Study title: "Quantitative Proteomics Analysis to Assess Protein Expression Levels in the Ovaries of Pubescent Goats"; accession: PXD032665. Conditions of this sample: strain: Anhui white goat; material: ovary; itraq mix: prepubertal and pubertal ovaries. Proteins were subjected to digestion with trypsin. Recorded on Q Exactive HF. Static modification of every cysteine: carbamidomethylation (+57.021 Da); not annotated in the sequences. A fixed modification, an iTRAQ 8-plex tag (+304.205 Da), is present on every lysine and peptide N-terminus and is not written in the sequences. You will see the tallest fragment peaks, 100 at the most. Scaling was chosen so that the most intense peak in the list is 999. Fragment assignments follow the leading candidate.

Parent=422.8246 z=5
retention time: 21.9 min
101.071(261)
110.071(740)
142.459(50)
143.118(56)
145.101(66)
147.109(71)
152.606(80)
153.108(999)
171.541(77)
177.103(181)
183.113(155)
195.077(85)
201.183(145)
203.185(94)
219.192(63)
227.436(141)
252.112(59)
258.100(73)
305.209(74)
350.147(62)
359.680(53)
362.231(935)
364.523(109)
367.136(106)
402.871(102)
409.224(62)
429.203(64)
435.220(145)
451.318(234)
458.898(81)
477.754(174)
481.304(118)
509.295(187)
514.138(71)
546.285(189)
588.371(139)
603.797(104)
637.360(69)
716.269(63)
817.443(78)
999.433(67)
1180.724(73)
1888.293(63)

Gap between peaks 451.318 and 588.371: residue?
The difference is 137.053, which corresponds to histidine (H), residue mass 137.059.

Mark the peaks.
* 451.318 = y1 +K
* 588.371 = y2 +H
* 817.443 = y4 +ND
* 409.224 = y4++
* 477.754 = y5++ +H
* 546.285 = y6++ +H
* 364.523 = y6+++
* 603.797 = y7++ +D
* 402.871 = y7+++
* 435.220 = y8+++ +P
* 458.898 = y9+++ +A
* 362.231 = b1 +G
* 509.295 = b2 +F
* 637.360 = b3 +Q
* 481.304 = a2
* 350.147 = PDH internal
* 367.136 = HND internal
* 716.269 = PDHHND internal
* 101.071 = immonium Q
* 110.071 = immonium H
* 305.209 = tag ion

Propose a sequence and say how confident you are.
GFQVAPDHHNDHK
Reliability: very strong
Lower-ranked matches: none found